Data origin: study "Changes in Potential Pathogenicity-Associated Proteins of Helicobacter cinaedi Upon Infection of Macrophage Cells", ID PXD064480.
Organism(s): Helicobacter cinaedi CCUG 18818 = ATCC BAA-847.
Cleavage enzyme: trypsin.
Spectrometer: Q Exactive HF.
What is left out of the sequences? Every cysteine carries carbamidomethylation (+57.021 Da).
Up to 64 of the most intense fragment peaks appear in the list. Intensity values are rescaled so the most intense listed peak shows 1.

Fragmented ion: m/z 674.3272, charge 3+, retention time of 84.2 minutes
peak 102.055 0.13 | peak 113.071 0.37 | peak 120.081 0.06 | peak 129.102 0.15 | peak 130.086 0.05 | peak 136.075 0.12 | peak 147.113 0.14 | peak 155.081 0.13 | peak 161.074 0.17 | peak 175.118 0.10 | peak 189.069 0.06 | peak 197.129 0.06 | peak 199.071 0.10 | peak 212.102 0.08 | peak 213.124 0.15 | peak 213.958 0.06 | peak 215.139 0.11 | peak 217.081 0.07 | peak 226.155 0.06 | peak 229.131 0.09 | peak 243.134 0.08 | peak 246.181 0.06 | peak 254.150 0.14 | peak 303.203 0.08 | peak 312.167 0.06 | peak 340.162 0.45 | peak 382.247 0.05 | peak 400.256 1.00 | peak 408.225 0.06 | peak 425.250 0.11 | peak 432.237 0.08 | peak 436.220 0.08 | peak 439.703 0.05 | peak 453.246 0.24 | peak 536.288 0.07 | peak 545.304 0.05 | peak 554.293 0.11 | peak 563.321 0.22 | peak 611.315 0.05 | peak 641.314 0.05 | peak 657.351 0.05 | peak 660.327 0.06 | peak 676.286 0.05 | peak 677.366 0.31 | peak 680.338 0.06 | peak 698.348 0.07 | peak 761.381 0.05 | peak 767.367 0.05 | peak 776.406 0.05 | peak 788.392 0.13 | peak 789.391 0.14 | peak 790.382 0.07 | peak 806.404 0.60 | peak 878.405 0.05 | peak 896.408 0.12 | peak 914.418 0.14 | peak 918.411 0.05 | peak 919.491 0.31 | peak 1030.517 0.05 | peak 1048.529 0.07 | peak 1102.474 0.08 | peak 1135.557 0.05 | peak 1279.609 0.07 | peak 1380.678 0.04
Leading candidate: GMPGGQITGSSEIENYPGVK
Estimated confidence: secure, 99%
Molecular formula: C86H137N23O31S; Precursor error: +1.3 ppm; Share of listed intensity explained: 71%; Backbone bonds with an ion: 13 of 19; Protein's organism: Helicobacter cinaedi; Precursor neutral mass: 2019.960 Da; Stretches of unproven order: G1-M2, P3-I7, G9-S10
What each peak is:
| m/z | ion |
|---|---|
| 102.055 | immonium E |
| 129.102 | y1-18 |
| 130.086 | y1-17 |
| 136.075 | immonium Y |
| 147.113 | y1 |
| 155.081 | int PG |
| 161.074 | a2 |
| 189.069 | b2 |
| 197.129 | int IT-18 |
| 199.071 | int SE-18 |
| 212.102 | int PGG |
| 215.139 | int IT |
| 217.081 | int SE |
| 243.134 | int EI |
| 246.181 | y2 |
| 254.150 | int PGV |
| 303.203 | y3 |
| 340.162 | int PGGQ |
| 382.247 | y4-18 |
| 400.256 | y4 |
| 453.246 | int PGGQI |
| 554.293 | int PGGQIT |
| 563.321 | y5 |
| 641.314 | b7 |
| 660.327 | y6-17 |
| 677.366 | y6 |
| 788.392 | y7-18 |
| 789.391 | y7-17 |
| 806.404 | y7 |
| 919.491 | y8 |
| 1030.517 | y9-18 |
| 1048.529 | y9 |
| 1102.474 | b12 |
| 1135.557 | y10 |
| 1279.609 | y12 |
| 1380.678 | y13 |